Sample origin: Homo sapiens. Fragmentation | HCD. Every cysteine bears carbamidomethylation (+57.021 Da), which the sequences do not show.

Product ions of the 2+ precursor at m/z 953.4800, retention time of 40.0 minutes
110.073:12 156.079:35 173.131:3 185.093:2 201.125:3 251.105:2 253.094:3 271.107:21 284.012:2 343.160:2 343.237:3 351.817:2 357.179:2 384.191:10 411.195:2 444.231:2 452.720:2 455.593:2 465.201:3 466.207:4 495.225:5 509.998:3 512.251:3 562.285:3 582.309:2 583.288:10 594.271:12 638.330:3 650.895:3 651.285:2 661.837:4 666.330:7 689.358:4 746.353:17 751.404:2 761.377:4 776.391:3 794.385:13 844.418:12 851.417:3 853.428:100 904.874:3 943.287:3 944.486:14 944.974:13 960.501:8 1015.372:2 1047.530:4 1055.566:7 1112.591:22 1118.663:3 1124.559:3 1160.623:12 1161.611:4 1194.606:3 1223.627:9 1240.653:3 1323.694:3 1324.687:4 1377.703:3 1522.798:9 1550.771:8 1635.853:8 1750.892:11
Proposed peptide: SLPSGSHQGPVIYAQLDH [99%]
Calculated monoisotopic mass: 1904.9381 Da; Precursor mass error: +3.9 ppm; Matched intensity: 84%
Peak identities: immonium H (110.073), y1 (156.079), a2 (173.131), int PS (185.093), b2 (201.125), y2-H2O (253.094), y2 (271.107), int QLD (357.179), y3 (384.191), int PSGSH (466.207), y4-NH3 (495.225), y4 (512.251), y5 (583.288), int PSGSHQ (594.271), a7 (638.330), b7 (666.330), y12++ (689.358), y6 (746.353), y14++ (761.377), b8-H2O (776.391), b8 (794.385), y16-H2O++ (844.418), b9 (851.417), y16++ (853.428), parent-H2O++ (944.486), parent-NH3++ (944.974), b11 (1047.530), y9 (1055.566), y10 (1112.591), b12 (1160.623), y11-NH3 (1223.627), y11 (1240.653), b13 (1323.694), b13 iso1 (1324.687), y12 (1377.703), b15 (1522.798), b16 (1635.853), b17 (1750.892)